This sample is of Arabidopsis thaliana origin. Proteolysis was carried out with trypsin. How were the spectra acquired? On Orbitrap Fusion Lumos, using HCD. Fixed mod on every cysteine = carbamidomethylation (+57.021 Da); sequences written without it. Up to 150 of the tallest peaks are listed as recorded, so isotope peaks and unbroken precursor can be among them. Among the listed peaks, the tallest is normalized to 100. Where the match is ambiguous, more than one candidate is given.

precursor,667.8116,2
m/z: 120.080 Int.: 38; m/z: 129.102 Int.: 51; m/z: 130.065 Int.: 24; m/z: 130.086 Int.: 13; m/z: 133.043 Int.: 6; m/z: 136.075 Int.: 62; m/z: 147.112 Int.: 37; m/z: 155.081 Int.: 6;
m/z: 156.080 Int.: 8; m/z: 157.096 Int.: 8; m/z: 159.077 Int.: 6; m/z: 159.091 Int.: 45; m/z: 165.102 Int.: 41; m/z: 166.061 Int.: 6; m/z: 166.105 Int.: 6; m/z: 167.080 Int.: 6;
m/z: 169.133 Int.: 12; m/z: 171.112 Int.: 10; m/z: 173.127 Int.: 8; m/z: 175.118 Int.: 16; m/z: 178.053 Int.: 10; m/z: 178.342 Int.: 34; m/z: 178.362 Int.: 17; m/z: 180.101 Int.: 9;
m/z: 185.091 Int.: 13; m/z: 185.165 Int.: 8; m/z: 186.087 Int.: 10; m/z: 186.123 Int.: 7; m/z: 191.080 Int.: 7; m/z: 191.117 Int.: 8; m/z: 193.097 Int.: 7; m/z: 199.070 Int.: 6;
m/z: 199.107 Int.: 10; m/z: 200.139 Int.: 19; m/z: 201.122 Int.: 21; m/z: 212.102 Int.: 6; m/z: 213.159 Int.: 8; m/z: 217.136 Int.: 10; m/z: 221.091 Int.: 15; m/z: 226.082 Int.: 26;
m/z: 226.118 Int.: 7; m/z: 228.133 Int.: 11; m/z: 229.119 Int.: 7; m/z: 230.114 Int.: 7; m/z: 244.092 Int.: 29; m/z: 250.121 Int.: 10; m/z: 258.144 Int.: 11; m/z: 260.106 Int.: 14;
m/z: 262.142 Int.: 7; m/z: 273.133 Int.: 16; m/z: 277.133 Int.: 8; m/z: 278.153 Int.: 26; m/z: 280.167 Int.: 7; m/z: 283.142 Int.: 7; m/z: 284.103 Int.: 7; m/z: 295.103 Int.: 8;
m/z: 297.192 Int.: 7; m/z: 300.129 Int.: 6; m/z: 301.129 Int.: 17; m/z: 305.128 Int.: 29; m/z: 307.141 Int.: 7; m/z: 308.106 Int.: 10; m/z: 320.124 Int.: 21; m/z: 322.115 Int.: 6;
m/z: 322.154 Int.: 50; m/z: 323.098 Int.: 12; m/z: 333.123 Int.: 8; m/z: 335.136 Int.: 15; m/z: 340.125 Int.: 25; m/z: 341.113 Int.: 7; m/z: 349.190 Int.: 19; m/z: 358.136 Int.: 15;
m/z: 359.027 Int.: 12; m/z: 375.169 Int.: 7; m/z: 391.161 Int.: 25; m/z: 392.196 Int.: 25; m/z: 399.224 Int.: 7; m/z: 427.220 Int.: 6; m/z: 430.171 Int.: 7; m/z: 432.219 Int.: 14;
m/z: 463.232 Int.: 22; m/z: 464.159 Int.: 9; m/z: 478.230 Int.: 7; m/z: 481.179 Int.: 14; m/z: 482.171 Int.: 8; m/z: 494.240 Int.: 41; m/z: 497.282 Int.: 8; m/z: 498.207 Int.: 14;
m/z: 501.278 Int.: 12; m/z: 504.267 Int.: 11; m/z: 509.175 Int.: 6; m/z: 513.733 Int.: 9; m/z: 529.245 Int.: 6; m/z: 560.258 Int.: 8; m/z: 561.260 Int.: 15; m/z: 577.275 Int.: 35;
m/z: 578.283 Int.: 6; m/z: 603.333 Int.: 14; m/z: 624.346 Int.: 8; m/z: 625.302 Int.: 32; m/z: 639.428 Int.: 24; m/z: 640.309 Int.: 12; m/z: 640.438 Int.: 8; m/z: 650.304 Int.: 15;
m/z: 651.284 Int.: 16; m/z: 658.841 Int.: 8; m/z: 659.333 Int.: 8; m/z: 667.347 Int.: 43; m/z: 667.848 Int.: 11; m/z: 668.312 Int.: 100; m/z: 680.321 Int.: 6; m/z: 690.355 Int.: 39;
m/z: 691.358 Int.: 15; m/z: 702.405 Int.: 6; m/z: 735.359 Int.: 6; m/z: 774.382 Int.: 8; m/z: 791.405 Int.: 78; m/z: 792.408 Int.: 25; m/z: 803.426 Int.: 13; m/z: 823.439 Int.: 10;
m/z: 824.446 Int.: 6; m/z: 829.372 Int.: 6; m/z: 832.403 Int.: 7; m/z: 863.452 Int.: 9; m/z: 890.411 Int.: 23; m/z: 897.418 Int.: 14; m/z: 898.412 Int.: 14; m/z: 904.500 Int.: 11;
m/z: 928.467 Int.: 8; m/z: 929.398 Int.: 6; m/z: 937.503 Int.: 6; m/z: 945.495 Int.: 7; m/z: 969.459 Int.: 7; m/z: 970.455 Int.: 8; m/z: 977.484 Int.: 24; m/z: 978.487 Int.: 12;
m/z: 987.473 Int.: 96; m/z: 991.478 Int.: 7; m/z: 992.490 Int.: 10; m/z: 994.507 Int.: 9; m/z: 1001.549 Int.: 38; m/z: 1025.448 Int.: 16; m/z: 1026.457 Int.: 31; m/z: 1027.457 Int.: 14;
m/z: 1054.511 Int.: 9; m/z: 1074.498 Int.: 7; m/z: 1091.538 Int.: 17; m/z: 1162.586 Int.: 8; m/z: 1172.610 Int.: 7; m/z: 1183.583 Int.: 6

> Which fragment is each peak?
129.102 = y1-H2O; 130.086 = y1-NH3; 147.112 = y1; 159.091 = imm(W); 226.082 = b2-H2O; 244.092 = b2; 278.153 = y2; 300.129 = internal NAN; 340.125 = b3-H2O; 358.136 = b3; 375.169 = y3-NH3; 392.196 = y3; 463.232 = y4; 577.275 = y5; 578.283 = y5 isotope; 690.355 = y6; 691.358 = y6 isotope; 774.382 = y7-NH3; 791.405 = y7; 792.408 = y7 isotope; 977.484 = y8; 978.487 = y8 isotope; 1074.498 = y9-NH3; 1091.538 = y9

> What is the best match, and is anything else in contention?
1. ENNWTLNANMK (prob. 0.99)

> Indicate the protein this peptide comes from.
Outer envelope pore protein 21B, chloroplastic (OEP21B, Q9FPG2), residues 148 to 158.